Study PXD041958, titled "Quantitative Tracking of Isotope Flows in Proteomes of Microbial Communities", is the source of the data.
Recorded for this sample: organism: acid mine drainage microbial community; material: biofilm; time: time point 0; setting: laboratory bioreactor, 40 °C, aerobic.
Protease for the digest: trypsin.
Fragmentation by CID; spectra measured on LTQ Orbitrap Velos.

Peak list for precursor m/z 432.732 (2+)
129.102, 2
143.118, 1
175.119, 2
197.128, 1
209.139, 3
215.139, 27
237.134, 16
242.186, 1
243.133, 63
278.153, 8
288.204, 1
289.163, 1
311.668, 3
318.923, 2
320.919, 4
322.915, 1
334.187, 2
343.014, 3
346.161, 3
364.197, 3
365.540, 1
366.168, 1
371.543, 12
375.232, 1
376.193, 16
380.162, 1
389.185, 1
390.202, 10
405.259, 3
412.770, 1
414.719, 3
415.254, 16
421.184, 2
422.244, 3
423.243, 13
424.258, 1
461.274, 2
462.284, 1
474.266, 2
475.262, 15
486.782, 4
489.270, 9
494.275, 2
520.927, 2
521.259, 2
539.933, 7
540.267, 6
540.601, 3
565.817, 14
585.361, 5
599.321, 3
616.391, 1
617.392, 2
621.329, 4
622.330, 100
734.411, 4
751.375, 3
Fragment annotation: y1 +R 175.119; y2 +N 289.163; y3 +S 376.193; y4 +V 475.262; y5 +F 622.330; y5++ 311.668; y6 +E 751.375; b2 +IE 243.133; b3 +F 390.202; b4 +V 489.270; a2 215.139; a4 461.274
Top candidate: IEFVSNR
Probability: 99%
Next best: none
Mods: none
Calculated mass: 863.4501 Da
Share of listed intensity explained: 59%
Measured neutral mass: 863.449 Da